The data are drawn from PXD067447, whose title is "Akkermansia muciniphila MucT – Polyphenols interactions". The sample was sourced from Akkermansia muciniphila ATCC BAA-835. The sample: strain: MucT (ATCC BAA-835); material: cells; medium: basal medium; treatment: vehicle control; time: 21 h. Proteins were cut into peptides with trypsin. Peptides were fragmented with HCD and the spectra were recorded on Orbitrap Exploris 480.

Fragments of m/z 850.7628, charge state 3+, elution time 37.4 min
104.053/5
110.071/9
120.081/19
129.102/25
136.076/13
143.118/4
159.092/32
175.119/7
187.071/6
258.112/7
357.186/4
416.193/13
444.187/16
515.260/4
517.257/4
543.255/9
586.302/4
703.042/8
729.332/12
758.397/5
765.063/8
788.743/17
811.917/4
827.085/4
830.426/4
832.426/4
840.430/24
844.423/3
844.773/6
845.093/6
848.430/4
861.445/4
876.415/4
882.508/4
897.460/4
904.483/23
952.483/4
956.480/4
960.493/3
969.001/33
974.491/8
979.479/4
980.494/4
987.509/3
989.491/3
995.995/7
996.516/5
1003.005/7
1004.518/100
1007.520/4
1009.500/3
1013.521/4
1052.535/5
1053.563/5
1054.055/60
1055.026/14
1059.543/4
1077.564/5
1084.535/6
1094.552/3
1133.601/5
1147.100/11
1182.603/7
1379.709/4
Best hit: ADAWVAEKGSRPMVFFANMGPLR
Probability: 0.99
Monoisotopic mass: 2549.2672 Da
Backbone bonds with an ion: 15 of 22
Taxon: Akkermansia muciniphila
Observed mass: 2549.267 Da
Order taken from the database: S10-R11, P12-V14, A17-N18, G20-L22
Peak annotations: y1+ 175.119; y7+ 758.397; y9+ 1052.535; y12+ 1379.709; y14++ 811.917; y15++ 840.430; y16++ 904.483; y17++ 969.001; y18++ 1004.518; y19++ 1054.055; y20++ 1147.100; y20+++ 765.063; y21++ 1182.603; y21+++ 788.743; y22+++ 827.085; b2+ 187.071; b3+ 258.112; b4+ 444.187; b5+ 543.255; b11++ 586.302; b18++ 989.491; b19++ 1055.026; y17-NH3++ 960.493; y18-NH3++ 995.995; b18-H2O++ 980.494; a4+ 416.193; a5+ 515.260; p-H2O+++ 844.773; p-NH3+++ 845.093; imm M 104.053; imm F 120.081; imm W 159.092